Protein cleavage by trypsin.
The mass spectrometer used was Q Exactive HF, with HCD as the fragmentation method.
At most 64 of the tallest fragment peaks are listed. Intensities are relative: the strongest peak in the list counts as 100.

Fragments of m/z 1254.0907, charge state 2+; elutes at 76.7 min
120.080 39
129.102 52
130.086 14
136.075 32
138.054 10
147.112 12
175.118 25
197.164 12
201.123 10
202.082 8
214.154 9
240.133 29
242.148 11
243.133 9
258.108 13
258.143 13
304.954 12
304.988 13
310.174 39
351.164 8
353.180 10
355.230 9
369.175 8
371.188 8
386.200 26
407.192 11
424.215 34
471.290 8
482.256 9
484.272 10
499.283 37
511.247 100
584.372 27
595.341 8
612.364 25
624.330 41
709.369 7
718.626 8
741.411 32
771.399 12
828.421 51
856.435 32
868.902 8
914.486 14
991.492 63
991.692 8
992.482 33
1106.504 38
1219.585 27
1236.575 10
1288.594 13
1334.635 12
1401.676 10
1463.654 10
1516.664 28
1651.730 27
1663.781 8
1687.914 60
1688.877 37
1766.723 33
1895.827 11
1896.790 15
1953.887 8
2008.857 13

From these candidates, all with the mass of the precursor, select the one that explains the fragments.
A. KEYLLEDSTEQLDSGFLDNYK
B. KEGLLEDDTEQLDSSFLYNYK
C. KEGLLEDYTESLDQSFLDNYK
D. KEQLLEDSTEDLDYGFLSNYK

The answer is D, KEQLLEDSTEDLDYGFLSNYK.

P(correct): 99%
Peak labels:
- Imm-F, 120.080
- y1-H2O, 129.102
- y1-NH3, 130.086
- Imm-Y, 136.075
- y1, 147.112
- internal LS, 201.123
- internal SN, 202.082
- internal QL-CO, 214.154
- b2-H2O, 240.133
- internal QL, 242.148
- internal LE, 243.133
- internal EQ, 258.108
- b2, 258.143
- y2, 310.174
- internal EQL-H2O, 353.180
- internal QLL, 355.230
- b3-NH3, 369.175
- internal EQL, 371.188
- b3, 386.200
- y3-NH3, 407.192
- y3, 424.215
- a4, 471.290
- b4-NH3, 482.256
- internal EQLL, 484.272
- b4, 499.283
- y4, 511.247
- a5, 584.372
- b5-NH3, 595.341
- b5, 612.364
- y5, 624.330
- b6, 741.411
- y6, 771.399
- y7, 828.421
- b7, 856.435
- b15^2+, 868.902
- y8, 991.492
- y9, 1106.504
- y10, 1219.585
- b11, 1288.594
- y11, 1334.635
- b12, 1401.676
- y12, 1463.654
- b13, 1516.664
- y14, 1651.730
- y16, 1895.827
- y17, 2008.857